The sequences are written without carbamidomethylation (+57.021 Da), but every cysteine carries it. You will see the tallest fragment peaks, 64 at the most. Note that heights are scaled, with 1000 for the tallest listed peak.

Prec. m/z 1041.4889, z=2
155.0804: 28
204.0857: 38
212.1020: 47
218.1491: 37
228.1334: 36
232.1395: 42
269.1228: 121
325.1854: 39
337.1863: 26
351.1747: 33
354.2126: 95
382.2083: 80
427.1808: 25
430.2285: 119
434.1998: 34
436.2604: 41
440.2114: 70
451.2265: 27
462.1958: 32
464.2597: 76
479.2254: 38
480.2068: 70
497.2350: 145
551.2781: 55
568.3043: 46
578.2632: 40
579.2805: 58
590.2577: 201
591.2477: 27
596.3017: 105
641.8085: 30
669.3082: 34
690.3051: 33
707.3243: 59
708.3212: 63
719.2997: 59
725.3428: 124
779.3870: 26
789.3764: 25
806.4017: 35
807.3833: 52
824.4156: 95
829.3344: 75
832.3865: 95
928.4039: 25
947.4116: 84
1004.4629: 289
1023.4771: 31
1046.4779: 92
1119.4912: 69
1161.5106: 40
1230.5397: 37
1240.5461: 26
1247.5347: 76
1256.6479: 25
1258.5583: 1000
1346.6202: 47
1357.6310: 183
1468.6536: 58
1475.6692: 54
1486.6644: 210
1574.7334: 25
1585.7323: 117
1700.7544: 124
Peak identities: y2 (218.1491); y4 (430.2285); y5 (590.2577); y6 (719.2997); y7 (832.3865); y8 (947.4116); y9 (1046.4779); y10 (1161.5106); y11 (1258.5583); y12 (1357.6310); y13 (1486.6644); y14 (1585.7323); y15 (1700.7544); b2 (155.0804); b3 (269.1228); b4 (382.2083); b5 (497.2350); b6 (596.3017); b7 (725.3428); b8 (824.4156); y11-H2O (1240.5461); y13-H2O (1468.6536); y18-NH3++ (1004.4629); b5-H2O (479.2254); b5-NH3 (480.2068); b6-NH3 (579.2805); b7-H2O (707.3243); b7-NH3 (708.3212); b8-H2O (806.4017); b8-NH3 (807.3833); b14-NH3 (1475.6692); a4 (354.2126); a6 (568.3043); internal PN (212.1020); internal NL (228.1334); internal PNL (325.1854); internal PDVD (427.1808); internal PNLD (440.2114); internal PDVDLE (669.3082)
Top candidate: GPNLDVEVPDVDLECPDAK 99%
Mods: only the fixed ones; Chemical formula: C88H140N22O34S; Calculated mass: 2080.9623 Da; Error: +0.5 ppm; Share of listed intensity explained: 81%; Bond coverage: 15 of 18; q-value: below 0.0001; Precursor neutral mass: 2080.963 Da; Order taken from the database: G1-P2, P16-D17, A18-K19

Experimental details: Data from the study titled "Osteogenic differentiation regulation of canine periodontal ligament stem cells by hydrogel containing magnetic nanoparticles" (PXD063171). Species of origin: Canis lupus lupus. Sample details: material: periodontal ligament stem cells. Digestion protease: trypsin. The mass spectrometer used for acquisition was Q Exactive.